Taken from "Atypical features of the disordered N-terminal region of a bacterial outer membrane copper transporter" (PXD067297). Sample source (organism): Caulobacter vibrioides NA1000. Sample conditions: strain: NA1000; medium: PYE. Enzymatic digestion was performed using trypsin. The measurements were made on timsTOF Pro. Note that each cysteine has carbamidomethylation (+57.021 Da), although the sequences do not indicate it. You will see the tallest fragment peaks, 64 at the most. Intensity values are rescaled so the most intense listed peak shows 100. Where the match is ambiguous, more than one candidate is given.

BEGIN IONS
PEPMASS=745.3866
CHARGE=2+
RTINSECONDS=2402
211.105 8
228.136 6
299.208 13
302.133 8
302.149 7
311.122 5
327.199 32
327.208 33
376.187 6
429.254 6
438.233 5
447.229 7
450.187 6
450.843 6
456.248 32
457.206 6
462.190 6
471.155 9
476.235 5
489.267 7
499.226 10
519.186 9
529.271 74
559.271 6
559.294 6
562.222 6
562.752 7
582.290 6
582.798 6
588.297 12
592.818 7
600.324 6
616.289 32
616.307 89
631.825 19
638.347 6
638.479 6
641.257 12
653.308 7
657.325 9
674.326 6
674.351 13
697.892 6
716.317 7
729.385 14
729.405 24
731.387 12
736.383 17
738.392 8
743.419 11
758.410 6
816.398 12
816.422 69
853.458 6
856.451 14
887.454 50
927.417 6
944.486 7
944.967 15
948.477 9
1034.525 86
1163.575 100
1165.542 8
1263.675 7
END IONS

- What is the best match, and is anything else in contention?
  {"NLVEFASISPEGAR": "almost certain, 99%"}

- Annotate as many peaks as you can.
  529.271 -> y5, 616.307 -> y6, 729.385 -> y7, 816.422 -> y8, 887.454 -> y9, 1034.525 -> y10, 1163.575 -> y11, 582.290 -> y11++, 631.825 -> y12++, 228.136 -> b2, 327.199 -> b3, 456.248 -> b4, 674.351 -> b6, 211.105 -> b2-NH3, 438.233 -> b4-H2O, 657.325 -> b6-NH3, 856.451 -> b8-H2O, 944.486 -> b9-NH3, 299.208 -> a3, 736.383 -> precursor-H2O++, 376.187 -> int VEF, 489.267 -> int LVEF